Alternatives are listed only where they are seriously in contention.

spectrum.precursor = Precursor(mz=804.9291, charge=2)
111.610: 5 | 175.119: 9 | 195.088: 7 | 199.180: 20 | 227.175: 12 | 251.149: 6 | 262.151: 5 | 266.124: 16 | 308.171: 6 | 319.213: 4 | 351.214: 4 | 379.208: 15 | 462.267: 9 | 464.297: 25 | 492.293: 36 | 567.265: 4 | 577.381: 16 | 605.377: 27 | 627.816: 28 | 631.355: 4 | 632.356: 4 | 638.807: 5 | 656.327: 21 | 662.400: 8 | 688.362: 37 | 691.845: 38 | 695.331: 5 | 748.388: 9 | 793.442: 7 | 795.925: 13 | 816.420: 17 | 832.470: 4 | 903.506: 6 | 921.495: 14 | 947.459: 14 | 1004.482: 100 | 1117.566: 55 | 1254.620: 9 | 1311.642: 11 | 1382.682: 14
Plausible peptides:
#1 LIAGHLGMQPESLSR, probability 0.99
Modifications: none | Molecular formula: C69H117N21O21S | Monoisotopic mass: 1607.8454 Da | Share of listed intensity explained: 93% | Cleavages seen: 12 of 14 | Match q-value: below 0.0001 | Species: Paracoccus denitrificans | Precursor neutral mass: 1607.844 Da
Ion assignments: 175.119 is y1, 195.088 is int(GH), 199.180 is a2, 227.175 is b2, 251.149 is int(HL), 262.151 is y2, 266.124 is int(AGH), 308.171 is int(GHL), 379.208 is int(IAGH), 462.267 is y4, 464.297 is a5, 492.293 is b5, 577.381 is a6, 605.377 is b6, 627.816 is y11^2+, 656.327 is y12^2+, 662.400 is b7, 688.362 is y6, 691.845 is y13^2+, 748.388 is y14^2+, 793.442 is b8, 795.925 is parent-H2O^2+, 816.420 is y7, 921.495 is b9, 947.459 is y8, 1004.482 is y9, 1117.566 is y10, 1254.620 is y11, 1311.642 is y12, 1382.682 is y13

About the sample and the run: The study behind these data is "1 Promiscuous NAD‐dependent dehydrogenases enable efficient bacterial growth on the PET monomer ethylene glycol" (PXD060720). Origin (species): Paracoccus denitrificans SD1. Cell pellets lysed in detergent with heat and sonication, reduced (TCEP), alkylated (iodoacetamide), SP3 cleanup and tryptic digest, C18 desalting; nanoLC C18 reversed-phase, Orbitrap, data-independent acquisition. The sample: material: cells. Digestion: trypsin. Mass spectrometer: Orbitrap Exploris 480. Fragmentation method: HCD.